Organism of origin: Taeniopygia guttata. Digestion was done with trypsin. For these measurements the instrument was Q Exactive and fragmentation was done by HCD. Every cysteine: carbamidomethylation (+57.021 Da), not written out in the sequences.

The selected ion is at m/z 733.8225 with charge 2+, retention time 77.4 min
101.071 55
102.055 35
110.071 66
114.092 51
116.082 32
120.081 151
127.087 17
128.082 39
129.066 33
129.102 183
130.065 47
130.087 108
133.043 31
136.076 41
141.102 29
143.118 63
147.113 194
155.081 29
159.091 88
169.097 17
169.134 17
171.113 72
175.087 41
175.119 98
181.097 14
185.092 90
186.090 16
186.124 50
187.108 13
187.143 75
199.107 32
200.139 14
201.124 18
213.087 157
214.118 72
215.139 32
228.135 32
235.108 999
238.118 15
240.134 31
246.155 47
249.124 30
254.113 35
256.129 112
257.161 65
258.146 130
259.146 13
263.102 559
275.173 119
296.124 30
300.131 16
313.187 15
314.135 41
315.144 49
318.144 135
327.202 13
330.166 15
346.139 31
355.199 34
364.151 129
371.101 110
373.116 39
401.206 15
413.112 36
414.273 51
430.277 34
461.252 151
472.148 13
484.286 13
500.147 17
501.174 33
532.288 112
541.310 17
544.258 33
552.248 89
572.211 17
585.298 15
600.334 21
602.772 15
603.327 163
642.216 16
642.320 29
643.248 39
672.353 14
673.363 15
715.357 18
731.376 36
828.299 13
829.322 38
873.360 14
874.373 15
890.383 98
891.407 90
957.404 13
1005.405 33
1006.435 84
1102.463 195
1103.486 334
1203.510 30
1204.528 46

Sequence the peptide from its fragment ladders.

The precursor's neutral mass is 1465.630 Da, given m/z 733.8225 and charge 2+.

In the y series, reading runs from the C-terminus and begins at water plus a proton (19.018):
y1 147.113: +128.095 = K
y2 275.173: +128.060 = Q
y3 461.252: +186.079 = W
y4 532.288: +71.036 = A
y5 603.327: +71.039 = A
y6 731.376: +128.049 = Q
y7 891.407: +160.031 = C(+57.02)
y8 1006.435: +115.028 = D
y9 1103.486: +97.051 = P
y10 1204.528: +101.042 = T
Delta (MH+ - last y): 262.11 = a gap, perhaps D + F

The b series is read from the N-terminus and starts from a proton (1.007):
b2 263.102: +262.095 = a gap, perhaps D + F, or M + M
b3 364.151: +101.049 = T

Result: [262.095]TPDCQAAWQK, incomplete where a mass is shown.

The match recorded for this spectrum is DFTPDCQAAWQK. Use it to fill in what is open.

262.095 = DF (calculated 262.095)
Peptide mass: 1465.630 Da (calculated).

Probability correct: 99%
Matched peaks:
101.071 Imm-Q
120.081 Imm-F
129.102 y1-H2O
130.087 y1-NH3
133.043 Imm-C(cam)
147.113 y1
159.091 Imm-W
171.113 internal TP-CO
181.097 internal TP-H2O
185.092 internal PD-CO
199.107 internal TP
213.087 internal PD
235.108 a2
249.124 internal FT
257.161 y2-H2O
258.146 y2-NH3
263.102 b2
275.173 y2
296.124 internal TPD-H2O
314.135 internal TPD
315.144 internal WQ
346.139 b3-H2O
364.151 b3
373.116 internal PDC
461.252 y3
501.174 internal PDCQ
532.288 y4
552.248 y9 2+
572.211 internal PDCQA
602.772 y10 2+
603.327 y5
643.248 internal PDCQAA
731.376 y6
874.373 y7-NH3
891.407 y7
1006.435 y8
1103.486 y9
1204.528 y10